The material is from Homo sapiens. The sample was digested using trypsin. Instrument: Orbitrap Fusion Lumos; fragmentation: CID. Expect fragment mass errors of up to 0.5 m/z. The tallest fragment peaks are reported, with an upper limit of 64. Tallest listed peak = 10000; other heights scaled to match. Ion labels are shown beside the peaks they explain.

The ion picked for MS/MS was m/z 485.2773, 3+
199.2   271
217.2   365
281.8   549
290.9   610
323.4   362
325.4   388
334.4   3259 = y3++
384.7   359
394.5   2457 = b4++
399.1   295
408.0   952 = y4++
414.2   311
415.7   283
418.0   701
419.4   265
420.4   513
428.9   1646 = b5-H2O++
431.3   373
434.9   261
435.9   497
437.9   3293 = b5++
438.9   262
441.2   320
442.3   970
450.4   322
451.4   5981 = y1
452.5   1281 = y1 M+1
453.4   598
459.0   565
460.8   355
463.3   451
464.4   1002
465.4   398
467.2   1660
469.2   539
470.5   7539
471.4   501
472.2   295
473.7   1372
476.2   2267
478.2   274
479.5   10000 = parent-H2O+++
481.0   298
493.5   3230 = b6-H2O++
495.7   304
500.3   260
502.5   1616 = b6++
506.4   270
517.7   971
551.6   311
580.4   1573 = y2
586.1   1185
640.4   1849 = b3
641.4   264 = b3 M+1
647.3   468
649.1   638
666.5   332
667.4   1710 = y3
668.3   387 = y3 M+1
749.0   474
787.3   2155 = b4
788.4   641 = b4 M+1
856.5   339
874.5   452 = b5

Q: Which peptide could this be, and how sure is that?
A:
1. (tmtpro)-ATYFSEK(tmtpro) (0.95)

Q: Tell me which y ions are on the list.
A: y1, y2, y3 and y4.

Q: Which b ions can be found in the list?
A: b3, b4, b5 and b6.